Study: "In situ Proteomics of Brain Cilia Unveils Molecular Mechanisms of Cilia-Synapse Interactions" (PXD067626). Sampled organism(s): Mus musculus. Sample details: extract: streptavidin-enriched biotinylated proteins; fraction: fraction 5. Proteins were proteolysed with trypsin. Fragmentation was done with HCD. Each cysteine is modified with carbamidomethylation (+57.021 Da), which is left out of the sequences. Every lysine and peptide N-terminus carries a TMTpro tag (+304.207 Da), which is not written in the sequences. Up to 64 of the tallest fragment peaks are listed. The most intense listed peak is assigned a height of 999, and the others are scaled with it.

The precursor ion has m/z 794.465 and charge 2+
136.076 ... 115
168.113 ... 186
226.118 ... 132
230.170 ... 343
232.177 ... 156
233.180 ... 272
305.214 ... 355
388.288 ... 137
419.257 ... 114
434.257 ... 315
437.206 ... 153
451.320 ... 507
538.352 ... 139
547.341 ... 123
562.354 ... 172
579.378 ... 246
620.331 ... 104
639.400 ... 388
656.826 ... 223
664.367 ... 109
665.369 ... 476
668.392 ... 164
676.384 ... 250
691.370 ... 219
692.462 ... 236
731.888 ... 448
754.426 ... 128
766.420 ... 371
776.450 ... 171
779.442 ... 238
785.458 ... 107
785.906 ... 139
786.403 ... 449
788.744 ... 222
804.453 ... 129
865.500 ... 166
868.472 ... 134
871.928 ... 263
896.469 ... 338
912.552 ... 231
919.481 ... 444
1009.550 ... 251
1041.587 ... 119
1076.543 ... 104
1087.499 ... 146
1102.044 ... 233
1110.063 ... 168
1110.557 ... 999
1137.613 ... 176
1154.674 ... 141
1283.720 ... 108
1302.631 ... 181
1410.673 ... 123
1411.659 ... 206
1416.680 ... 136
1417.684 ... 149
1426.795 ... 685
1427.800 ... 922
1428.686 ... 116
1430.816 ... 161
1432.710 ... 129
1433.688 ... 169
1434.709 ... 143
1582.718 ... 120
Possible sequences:
1. ELEGYIQK, confident, 98%
Molecular formula: C60[13C]14H120N12[15N]4O21; Explained intensity: 25%; Backbone bonds with an ion: 6 of 7; Neutral mass: 1586.915 Da; Order taken from the database: G4-Y5
Fragment ions: y1 (451.320) | cleaved tag (305.214) | b5 (896.469) | b1 (434.257) | b6 (1009.550) | b3 (676.384) | y2 (579.378) | y3 (692.462) | y5 (912.552) | b7 (1137.613) | y2-NH3 (562.354) | y7 (1154.674) | a5 (868.472) | b2 (547.341) | y6 (1041.587) | Y immonium (136.076) | precursor-H2O^2+ (785.458)